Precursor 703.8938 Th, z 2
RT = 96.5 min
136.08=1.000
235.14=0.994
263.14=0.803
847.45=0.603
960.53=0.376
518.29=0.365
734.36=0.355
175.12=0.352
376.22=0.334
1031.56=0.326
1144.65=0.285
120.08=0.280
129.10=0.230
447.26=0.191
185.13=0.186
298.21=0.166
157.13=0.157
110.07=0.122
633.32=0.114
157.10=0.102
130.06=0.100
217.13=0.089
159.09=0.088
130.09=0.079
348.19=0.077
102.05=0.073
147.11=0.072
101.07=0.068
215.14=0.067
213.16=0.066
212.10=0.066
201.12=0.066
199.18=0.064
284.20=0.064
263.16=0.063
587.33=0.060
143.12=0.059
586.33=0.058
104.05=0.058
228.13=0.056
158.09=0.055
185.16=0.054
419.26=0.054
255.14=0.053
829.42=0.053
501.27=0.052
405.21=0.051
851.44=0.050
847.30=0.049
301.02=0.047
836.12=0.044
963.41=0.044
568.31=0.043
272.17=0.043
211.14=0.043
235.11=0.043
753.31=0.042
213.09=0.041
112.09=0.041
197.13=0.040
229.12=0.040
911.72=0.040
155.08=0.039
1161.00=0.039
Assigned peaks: [(175.12, "y1 +R"), (405.21, "y3 +TE"), (518.29, "y4 +L"), (633.32, "y5 +D"), (734.36, "y6 +T"), (847.45, "y7 +L"), (960.53, "y8 +I"), (1031.56, "y9 +A"), (1144.65, "y10 +L"), (263.14, "b2 +YV"), (376.22, "b3 +L"), (447.26, "b4 +A"), (158.09, "y1-17"), (501.27, "y4-17"), (235.14, "a2"), (419.26, "a4"), (157.13, "int LA-28"), (185.13, "int LA"), (185.16, "int VL-28"), (197.13, "int LT-18"), (201.12, "int DL-28"), (213.16, "int VL"), (215.14, "int LT"), (229.12, "int DL"), (284.20, "int VLA"), (298.21, "int LAI"), (102.05, "imm. E"), (112.09, "imm. R-17"), (136.08, "imm. Y")]
Call: YVLAILTDLTER
Confidence: 0.99
Modifications: none; Elemental formula: C64H107N15O20; Precursor mass error: -6.1 ppm; Matched intensity: 75%; Bonds covered: 9 of 11; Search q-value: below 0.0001; Protein: histidine kinase (NITMOv2_3002, A0A0K2GFP7); Protein's organism: Nitrospira moscoviensis; Residues the ladder does not order: Y1-V2, T10-E11

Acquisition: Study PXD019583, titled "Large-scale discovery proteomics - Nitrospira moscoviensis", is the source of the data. The analysed material came from Nitrospira moscoviensis. Experimental condition: run type: fraction series; strain: M-1; genome: NZ_CP011801.1; material: cells; medium: NOB mineral salts medium with nitrite; setting: membrane bioreactor, steady state; extract: soluble protein fraction, high pH reversed-phase fractionated; fraction: high pH fraction 6. Protein digestion was performed with trypsin. Instrument = Q Exactive.